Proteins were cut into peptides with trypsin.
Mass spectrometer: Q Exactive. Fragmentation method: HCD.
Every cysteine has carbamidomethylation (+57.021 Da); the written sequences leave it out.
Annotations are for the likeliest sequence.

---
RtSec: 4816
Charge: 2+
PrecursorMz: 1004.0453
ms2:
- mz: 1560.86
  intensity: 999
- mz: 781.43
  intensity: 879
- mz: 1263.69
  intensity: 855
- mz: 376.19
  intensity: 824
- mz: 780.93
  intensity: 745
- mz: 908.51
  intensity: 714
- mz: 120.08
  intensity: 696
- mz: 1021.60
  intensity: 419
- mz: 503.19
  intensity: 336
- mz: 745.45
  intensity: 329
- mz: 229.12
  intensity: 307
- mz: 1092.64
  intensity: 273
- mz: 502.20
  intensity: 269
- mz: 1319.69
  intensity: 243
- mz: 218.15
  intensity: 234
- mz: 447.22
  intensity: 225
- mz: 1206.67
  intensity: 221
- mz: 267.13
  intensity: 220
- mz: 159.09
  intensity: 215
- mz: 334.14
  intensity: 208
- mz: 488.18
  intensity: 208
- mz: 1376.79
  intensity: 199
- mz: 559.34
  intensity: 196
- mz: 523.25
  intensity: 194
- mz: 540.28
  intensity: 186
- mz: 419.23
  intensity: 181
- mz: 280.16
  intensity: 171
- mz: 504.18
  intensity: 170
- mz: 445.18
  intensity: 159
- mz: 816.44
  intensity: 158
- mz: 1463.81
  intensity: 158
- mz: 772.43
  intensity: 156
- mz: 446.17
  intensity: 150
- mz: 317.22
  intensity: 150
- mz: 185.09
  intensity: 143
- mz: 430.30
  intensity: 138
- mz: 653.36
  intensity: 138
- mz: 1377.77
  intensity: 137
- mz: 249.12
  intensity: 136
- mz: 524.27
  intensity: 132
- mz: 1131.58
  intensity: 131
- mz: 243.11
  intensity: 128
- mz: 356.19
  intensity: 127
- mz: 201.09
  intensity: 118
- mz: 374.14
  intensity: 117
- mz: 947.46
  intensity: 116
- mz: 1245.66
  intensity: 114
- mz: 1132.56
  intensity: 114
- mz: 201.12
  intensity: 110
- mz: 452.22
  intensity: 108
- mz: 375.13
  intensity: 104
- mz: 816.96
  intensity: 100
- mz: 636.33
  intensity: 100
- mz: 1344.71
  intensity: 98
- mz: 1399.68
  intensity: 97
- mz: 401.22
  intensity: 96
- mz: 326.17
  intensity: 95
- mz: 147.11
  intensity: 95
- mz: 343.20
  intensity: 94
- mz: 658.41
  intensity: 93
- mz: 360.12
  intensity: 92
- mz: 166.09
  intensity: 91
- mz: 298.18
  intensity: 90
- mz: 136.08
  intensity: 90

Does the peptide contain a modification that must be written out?
No reportable modification.

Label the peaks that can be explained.
147.11 y_1, 218.15 y_2, 317.22 y_3, 430.30 y_4, 559.34 y_5, 658.41 y_6, 745.45 y_7, 908.51 y_8, 1021.60 y_9, 1092.64 y_10, 1206.67 y_11, 1263.69 y_12, 1463.81 y_14, 1560.86 y_15, 780.93 y_15^2, 229.12 b_2, 376.19 b_3, 447.22 b_4, 772.43 y_15-NH3^2, 201.12 a_2, 419.23 a_4, 185.09 int PS, 243.11 int GNA, 280.16 int PSL-H2O, 298.18 int PSL, 334.14 int DFA, 356.19 int LGNA, 120.08 imm. F, 136.08 imm. Y, 781.43 y_15^2 iso1

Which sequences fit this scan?
LDFAPSLGNAIYSVELVAK (99%)

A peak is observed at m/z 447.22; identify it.
m/z 447.22 is labelled b_4, which refers to the first 4 residues (LDFA), charge 1+.

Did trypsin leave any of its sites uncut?
Count: 0.

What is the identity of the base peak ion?
You are looking at y_15 at m/z 1560.86, which corresponds to the last 15 residues (PSLGNAIYSVELVAK), charge 1+.